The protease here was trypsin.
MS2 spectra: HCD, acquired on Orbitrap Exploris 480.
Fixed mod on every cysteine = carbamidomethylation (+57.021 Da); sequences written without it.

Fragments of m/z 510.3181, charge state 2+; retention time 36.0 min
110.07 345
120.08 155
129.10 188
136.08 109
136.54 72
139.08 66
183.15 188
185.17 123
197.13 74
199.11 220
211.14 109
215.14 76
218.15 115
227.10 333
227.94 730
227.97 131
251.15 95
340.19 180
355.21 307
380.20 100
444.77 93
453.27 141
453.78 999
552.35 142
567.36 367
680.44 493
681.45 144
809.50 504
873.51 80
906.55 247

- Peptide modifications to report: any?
  No.

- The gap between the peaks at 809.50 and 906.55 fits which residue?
  Measured gap 97.05 versus residue mass 97.05: a match to proline (P).

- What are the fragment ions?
  218.15: y2+, 355.21: y3+, 567.36: y5+, 680.44: y6+, 809.50: y7+, 906.55: y8+, 453.78: y8++, 211.14: b2+, 340.19: b3+, 453.27: b4+, 873.51: b8+, 129.10: y1-H2O+, 444.77: y8-H2O++, 183.15: a2+, 199.11: internal PE-CO, 227.10: internal PE, 110.07: imm H

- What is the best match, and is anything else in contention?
  LPEILVHAK [confident, 99%]

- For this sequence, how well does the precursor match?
  Theoretical m/z 510.3160; mass error +4.0 ppm.

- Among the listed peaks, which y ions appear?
  y2, y3, y5, y6, y7 and y8.